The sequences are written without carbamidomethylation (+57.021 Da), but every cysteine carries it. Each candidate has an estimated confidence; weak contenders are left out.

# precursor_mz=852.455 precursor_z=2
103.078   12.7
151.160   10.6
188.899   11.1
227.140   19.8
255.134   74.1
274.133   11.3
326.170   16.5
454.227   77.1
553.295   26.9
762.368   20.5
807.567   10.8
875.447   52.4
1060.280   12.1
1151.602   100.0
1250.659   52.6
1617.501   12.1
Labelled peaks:
m/z 762.37: y7
m/z 875.45: y8 +L
m/z 1151.60: y10 +YI
m/z 1250.66: y11 +V
m/z 255.13: b2 +[Delta:H(2)C(2)]-VE
m/z 326.17: b3 +A
m/z 454.23: b4 +Q
m/z 553.30: b5 +V
m/z 227.14: a2
Top hit: [Delta:H(2)C(2)]-VEAQVYILSKEEGGR (low, 40%); or other (low, 60%)
Precursor neutral mass: 1702.895 Da

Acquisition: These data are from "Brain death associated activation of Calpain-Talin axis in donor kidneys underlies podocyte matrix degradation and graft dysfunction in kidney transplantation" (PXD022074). The sample was prepared from Homo sapiens. Conditions of this sample: run type: fraction series; material: kidney cortex biopsy, pooled; fraction: gel slice 14. The proteins were cleaved with trypsin. Measured on Q Exactive HF.